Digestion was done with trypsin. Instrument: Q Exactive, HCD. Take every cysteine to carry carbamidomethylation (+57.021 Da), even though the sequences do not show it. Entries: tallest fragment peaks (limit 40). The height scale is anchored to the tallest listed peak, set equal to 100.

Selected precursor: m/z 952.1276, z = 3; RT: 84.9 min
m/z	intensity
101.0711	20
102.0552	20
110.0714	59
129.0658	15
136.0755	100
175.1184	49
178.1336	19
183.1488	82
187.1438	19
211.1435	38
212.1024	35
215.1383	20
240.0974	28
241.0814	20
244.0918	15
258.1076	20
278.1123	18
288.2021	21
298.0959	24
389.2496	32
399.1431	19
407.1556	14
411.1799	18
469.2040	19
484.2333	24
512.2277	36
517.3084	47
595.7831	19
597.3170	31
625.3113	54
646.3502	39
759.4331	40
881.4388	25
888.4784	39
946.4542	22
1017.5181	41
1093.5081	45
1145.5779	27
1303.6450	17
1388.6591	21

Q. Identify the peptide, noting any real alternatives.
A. LTCHLPNQEPIYNEQEELEQTLR 99%

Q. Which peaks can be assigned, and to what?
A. 175.1184 is y1, 288.2021 is y2, 389.2496 is y3, 517.3084 is y4, 646.3502 is y5, 759.4331 is y6, 888.4784 is y7, 1017.5181 is y8, 1145.5779 is y9, 1388.6591 is y11, 881.4388 is y14^2, 215.1383 is b2, 512.2277 is b4, 625.3113 is b5, 1093.5081 is b9, 595.7831 is b10^2, 1303.6450 is b11, 187.1438 is a2, 484.2333 is a4, 597.3170 is a5, 946.4542 is p-NH3^3, 183.1488 is LP-CO internal, 211.1435 is LP internal, 212.1024 is PN internal, 240.0974 is QE-H2O internal, 244.0918 is NE internal, 258.1076 is QE internal, 278.1123 is YN internal, 298.0959 is CH internal, 399.1431 is TCH internal, 407.1556 is YNE internal, 411.1799 is CHL internal, 469.2040 is PNQE internal, 101.0711 is Imm-Q, 102.0552 is Imm-E, 110.0714 is Imm-H, 136.0755 is Imm-Y

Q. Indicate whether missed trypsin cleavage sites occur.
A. Missed cleavages: none.

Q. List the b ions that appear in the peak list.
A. b2, b4, b5, b9, b10 and b11.